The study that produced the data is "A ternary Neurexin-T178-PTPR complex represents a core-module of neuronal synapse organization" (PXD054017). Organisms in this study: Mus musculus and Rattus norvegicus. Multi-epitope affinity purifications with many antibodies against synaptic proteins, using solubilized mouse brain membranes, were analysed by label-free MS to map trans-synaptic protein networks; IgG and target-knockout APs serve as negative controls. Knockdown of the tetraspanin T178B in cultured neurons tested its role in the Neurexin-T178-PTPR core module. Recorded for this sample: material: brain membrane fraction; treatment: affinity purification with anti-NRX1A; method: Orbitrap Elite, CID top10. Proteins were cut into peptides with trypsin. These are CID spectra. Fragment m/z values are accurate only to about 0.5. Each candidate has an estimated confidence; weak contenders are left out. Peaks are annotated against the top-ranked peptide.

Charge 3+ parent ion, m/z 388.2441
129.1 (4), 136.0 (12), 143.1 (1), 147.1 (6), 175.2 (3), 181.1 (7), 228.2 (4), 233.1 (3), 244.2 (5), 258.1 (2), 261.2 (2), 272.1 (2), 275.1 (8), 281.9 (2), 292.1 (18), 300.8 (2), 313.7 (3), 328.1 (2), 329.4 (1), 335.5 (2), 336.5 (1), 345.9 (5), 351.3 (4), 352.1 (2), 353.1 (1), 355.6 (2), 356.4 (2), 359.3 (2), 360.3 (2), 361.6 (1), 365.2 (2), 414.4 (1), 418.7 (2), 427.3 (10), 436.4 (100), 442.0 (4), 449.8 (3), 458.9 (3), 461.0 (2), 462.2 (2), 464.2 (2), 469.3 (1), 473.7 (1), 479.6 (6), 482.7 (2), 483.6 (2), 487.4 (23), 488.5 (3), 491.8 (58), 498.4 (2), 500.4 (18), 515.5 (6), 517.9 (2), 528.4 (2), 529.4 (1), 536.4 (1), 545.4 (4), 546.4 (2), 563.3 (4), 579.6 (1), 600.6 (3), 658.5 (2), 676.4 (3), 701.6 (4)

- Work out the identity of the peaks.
  147.1 y1
487.4 y4
244.2 y4^2
600.6 y5
701.6 y6
351.3 y6^2
436.4 y8^2
500.4 y9^2
292.1 b2
563.3 b5
676.4 b6
129.1 y1-H2O
258.1 y2-NH3
427.3 y8-H2O^2
275.1 y2 or b2-NH3
136.0 immonium Y
488.5 y4+i

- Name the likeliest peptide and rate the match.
  YQGLTILVKK
Confidence in the match: high, 99%

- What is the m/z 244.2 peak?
  The ion y4^2 accounts for m/z 244.2: the last 4 residues (LVKK), charge 2+.

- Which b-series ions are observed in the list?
  b2, b5 and b6.